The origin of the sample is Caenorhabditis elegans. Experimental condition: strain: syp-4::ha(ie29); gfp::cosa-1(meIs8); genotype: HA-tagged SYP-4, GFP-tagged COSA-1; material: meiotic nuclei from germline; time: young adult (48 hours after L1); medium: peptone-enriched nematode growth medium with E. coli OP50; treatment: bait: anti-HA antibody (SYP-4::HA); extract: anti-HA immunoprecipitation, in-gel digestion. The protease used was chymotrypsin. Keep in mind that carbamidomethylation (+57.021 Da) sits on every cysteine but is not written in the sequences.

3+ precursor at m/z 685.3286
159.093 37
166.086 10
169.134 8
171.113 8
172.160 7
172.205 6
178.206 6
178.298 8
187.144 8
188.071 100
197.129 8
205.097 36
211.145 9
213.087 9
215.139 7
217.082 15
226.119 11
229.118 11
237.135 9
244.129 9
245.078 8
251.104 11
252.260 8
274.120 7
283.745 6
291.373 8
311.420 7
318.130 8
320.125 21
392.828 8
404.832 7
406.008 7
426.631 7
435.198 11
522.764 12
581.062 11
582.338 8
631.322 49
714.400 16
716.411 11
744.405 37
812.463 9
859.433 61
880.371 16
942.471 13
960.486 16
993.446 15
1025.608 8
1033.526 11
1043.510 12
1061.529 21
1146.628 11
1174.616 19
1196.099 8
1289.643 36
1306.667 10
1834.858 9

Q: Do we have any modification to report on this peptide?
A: Negative.

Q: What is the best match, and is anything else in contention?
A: DYRPVIDTTLDKSETDW, very high, 99%

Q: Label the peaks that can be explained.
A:
m/z 859.433: b7
m/z 631.322: b5
m/z 744.405: b6
m/z 159.093: Imm-W
m/z 205.097: y1
m/z 1289.643: b11
m/z 1061.529: b9
m/z 320.125: y2
m/z 1174.616: b10
m/z 960.486: b8
m/z 880.371: y7
m/z 217.082: internal-DT
m/z 993.446: y8
m/z 942.471: b8-H2O
m/z 1043.510: b9-H2O
m/z 251.104: a2
m/z 716.411: a6
m/z 435.198: b3
m/z 229.118: internal-ID
m/z 244.129: internal-DK
m/z 169.134: internal-PV-CO
m/z 318.130: internal-DTT
m/z 197.129: internal-PV
m/z 187.144: internal-TL-CO
m/z 215.139: internal-TL

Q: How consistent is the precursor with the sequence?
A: The mass error is 0.0 ppm, as the calculated m/z is 685.3286.

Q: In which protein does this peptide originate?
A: Succinate dehydrogenase [ubiquinone] flavoprotein subunit, mitochondrial (sdha-1, Q09508), residues 622 to 638.